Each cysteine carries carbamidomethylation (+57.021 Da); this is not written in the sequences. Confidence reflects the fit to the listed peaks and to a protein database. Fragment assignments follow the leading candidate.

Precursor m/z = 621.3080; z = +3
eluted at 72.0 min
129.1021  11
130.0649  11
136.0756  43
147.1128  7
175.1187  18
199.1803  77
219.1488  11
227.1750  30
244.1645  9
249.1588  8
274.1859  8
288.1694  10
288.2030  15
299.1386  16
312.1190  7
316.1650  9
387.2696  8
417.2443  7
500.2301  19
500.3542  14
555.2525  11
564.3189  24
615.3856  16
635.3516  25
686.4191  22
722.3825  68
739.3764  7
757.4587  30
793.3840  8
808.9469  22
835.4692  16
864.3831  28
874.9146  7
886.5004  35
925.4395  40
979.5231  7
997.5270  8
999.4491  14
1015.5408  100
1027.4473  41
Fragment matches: {"722.3825": "y6+", "136.0756": "imm Y", "1027.4473": "b9+", "864.3831": "b8+", "635.3516": "y5+", "564.3189": "y4+", "175.1187": "y1+", "835.4692": "y7+", "288.2030": "y2+", "999.4491": "a9+", "793.3840": "y14++", "249.1588": "a2+", "417.2443": "y3+", "874.9146": "y15++"}
Best match: LYDRDGSGYLSAFELR
How sure: 0.99
Elemental formula: C83H124N22O27 | Error: +0.8 ppm | Explained intensity: 37% | From protein: Calpain-A (100119123, A0A7M7J1S0) | Residues: 729-744 | Protein's organism: Nasonia vitripennis | Precursor neutral mass: 1860.902 Da | Order taken from the database: D3-G8
Probable second peptide in the scan: LIEEAADLIVR, 2+, precursor 621.36. Ions: b2+ 227.1750, y2+ 274.1859, y3+ 387.2696, y4+ 500.3542, y5+ 615.3856, y6+ 686.4191, y7+ 757.4587, y8+ 886.5004, y9+ 1015.5408

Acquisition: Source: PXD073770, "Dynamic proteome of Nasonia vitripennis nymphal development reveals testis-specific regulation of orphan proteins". The sample analysed here came from Nasonia vitripennis. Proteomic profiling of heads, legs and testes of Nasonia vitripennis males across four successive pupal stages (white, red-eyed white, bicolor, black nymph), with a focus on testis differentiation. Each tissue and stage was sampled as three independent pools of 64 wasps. Peptides were generated by digestion with trypsin. The data come from Q Exactive HF.